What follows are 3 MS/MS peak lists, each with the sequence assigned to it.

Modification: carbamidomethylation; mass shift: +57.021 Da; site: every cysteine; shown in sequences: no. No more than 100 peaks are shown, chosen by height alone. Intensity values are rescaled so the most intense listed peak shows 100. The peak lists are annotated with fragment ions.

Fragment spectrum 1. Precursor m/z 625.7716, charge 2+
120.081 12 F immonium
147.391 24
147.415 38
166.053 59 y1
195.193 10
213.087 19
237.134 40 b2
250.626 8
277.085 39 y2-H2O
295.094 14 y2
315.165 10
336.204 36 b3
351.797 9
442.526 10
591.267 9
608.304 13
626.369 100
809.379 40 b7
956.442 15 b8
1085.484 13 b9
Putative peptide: VHVTQEDFEM[+15.9949]
ID confidence: very strong
Intensity explained: 52%
Cleavages seen: 5 of 9
Residues the ladder does not order: V1-H2, T4-D7

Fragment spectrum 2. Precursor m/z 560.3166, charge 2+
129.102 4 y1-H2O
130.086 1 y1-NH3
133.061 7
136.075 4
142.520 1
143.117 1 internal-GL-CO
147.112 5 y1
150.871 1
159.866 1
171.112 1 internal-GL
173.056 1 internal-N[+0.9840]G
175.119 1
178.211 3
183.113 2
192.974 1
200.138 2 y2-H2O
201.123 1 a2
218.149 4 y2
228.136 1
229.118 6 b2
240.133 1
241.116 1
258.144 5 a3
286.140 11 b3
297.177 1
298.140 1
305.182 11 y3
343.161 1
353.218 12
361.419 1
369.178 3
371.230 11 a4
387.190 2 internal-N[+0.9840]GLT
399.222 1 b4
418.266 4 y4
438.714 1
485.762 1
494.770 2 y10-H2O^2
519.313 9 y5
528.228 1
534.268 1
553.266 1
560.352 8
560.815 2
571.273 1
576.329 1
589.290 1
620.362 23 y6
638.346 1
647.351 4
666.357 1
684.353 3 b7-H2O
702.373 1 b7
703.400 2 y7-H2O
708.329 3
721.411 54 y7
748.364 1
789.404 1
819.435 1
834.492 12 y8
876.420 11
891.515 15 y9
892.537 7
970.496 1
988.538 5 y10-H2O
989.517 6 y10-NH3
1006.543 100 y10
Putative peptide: LN[+0.9840]GLTTTLSAK
ID confidence: very strong
Intensity explained: 77%
Cleavages seen: 10 of 10
Protein match: Large ribosomal subunit protein uL4m (LOC113497612, A0A7E5VXE2)
Residues the ladder does not order: none

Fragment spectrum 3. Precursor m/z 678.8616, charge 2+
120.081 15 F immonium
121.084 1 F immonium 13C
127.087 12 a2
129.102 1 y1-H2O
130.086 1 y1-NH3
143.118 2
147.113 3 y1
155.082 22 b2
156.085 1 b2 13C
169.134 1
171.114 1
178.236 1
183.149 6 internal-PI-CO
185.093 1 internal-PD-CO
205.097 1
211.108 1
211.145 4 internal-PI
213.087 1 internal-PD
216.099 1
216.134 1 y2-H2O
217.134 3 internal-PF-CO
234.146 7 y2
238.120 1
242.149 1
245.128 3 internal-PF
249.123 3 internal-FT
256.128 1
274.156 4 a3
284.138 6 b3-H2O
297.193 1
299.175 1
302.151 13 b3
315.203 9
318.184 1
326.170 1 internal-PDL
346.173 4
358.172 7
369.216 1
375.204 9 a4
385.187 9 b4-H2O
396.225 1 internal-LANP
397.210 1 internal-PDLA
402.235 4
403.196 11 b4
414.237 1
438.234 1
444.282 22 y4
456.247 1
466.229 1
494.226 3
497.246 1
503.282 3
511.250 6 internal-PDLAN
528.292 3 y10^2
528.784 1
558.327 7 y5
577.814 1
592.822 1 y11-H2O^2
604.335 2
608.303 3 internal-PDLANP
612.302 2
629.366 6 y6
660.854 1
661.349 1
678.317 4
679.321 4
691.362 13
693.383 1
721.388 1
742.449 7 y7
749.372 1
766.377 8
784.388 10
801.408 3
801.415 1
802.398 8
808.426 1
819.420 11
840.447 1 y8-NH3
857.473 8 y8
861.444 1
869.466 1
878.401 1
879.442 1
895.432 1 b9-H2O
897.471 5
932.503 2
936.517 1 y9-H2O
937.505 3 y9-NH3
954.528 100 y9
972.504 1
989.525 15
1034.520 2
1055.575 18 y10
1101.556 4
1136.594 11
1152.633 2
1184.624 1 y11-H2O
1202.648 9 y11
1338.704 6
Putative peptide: GPFTPDLANPISK
ID confidence: very strong
Intensity explained: 66%
Cleavages seen: 10 of 12
Residues the ladder does not order: G1-P2, P10-I11

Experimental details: Species listed for the study: Spodoptera frugiperda and Trichoplusia ni. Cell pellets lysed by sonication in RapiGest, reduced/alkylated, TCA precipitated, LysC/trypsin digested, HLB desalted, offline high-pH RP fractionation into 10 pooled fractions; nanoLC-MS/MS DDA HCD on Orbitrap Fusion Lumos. Protein digestion was performed with trypsin. Peaks come from MaxQuant's processed lists, in which most multiply charged fragments are given as 1+.